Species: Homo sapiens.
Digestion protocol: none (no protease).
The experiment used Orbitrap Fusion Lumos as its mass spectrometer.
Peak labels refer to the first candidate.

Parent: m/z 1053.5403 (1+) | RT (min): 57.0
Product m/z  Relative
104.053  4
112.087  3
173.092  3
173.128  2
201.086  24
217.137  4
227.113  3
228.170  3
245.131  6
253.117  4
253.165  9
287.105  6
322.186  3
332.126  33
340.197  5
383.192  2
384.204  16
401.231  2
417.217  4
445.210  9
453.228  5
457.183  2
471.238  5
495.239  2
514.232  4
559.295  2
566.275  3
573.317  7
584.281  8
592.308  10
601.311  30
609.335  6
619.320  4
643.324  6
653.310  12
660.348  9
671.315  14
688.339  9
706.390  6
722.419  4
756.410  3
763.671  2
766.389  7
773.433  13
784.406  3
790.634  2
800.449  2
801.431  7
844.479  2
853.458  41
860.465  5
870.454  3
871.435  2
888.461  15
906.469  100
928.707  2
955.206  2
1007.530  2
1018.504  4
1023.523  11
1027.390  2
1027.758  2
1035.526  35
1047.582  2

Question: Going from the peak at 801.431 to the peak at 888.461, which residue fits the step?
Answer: The difference is 87.030, which corresponds to serine (S), residue mass 87.032.

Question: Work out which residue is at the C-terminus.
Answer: Phenylalanine, symbol F.

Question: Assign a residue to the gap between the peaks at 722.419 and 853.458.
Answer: The spacing of 131.039 matches methionine (M), whose residue mass is 131.040.

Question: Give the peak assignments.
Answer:
104.053 imm(M)
112.087 imm(R-NH3)
173.092 a2
201.086 b2
217.137 int ML-CO
245.131 int ML
253.117 y2
332.126 b3
401.231 int MLR
417.217 a4
445.210 b4
453.228 y4
573.317 a5
584.281 b5-NH3
592.308 y5-NH3
601.311 b5
609.335 y5
660.348 a6
671.315 b6-NH3
688.339 b6
722.419 y6
773.433 a7
784.406 b7-NH3
801.431 b7
853.458 y7
860.465 a8
870.454 b8-H2O
871.435 b8-NH3
888.461 b8
1035.526 parent-H2O

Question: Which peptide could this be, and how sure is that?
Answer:
#1 AEMLRSISF: confident